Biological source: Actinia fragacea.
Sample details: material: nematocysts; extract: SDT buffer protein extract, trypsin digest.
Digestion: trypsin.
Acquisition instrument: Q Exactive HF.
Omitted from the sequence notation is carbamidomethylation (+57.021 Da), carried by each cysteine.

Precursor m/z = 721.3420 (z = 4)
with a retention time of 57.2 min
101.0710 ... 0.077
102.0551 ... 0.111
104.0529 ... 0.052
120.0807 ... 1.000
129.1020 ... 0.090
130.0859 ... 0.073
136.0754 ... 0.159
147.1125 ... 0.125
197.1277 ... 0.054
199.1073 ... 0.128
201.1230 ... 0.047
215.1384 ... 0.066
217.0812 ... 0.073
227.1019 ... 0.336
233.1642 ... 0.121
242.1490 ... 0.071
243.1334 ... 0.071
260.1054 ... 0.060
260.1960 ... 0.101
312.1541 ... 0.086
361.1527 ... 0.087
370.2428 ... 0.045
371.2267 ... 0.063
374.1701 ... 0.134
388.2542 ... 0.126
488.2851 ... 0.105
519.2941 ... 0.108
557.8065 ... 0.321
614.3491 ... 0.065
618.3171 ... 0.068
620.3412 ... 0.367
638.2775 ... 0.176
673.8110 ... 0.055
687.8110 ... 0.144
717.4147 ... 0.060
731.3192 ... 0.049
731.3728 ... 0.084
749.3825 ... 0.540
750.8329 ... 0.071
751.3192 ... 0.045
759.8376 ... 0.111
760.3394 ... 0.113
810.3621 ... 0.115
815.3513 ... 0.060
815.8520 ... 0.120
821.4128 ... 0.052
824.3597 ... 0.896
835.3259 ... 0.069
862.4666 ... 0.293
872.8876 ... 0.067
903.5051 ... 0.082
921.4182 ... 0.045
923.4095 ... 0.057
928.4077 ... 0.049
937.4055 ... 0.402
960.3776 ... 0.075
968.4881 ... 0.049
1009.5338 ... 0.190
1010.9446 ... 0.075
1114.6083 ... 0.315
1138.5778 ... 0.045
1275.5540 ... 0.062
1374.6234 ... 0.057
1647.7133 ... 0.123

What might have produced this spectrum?
AAVENQCHHLDVSGEPEFLETMQLK (confidence 0.99)

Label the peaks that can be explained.
y(1) +K 147.1125; y(2) +L 260.1960; y(3) +Q 388.2542; y(4) +M 519.2941; y(5) +T 620.3412; y(6) +E 749.3825; y(7) +L 862.4666; y(8) +F 1009.5338; y(9) +E 1138.5778; y(10)^2 +P 618.3171; b(3) +AAV 242.1490; b(11) 1275.5540; b(11)^2 638.2775; b(12) +V 1374.6234; b(12)^2 687.8110; b(14)^2 +SG 759.8376; b(15) +E 1647.7133; b(15)^2 824.3597; b(16)^2 +P 872.8876; b(17)^2 +E 937.4055; b(18)^2 +F 1010.9446; y(1)-18 129.1020; y(1)-17 130.0859; y(3)-18 370.2428; y(3)-17 371.2267; y(6)-18 731.3728; b(14)-18^2 750.8329; b(14)-17^2 751.3192; b(15)-18^2 815.3513; b(15)-17^2 815.8520; b(17)-18^2 928.4077; int(EP-28) 199.1073; int(LE-28) 215.1384; int(EP) 227.1019; int(LE) 243.1334; int(MQ) 260.1054; int(TMQ) 361.1527; int(PEF) 374.1701; Q immonium 101.0710; E immonium 102.0551; M immonium 104.0529; F immonium 120.0807; b(14)^2 M+1 760.3394

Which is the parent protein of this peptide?
Saccharopine dehydrogenase-like oxidoreductase (LOC116292468, A0A6P8HSK2, Actinia tenebrosa), residues 106 to 130.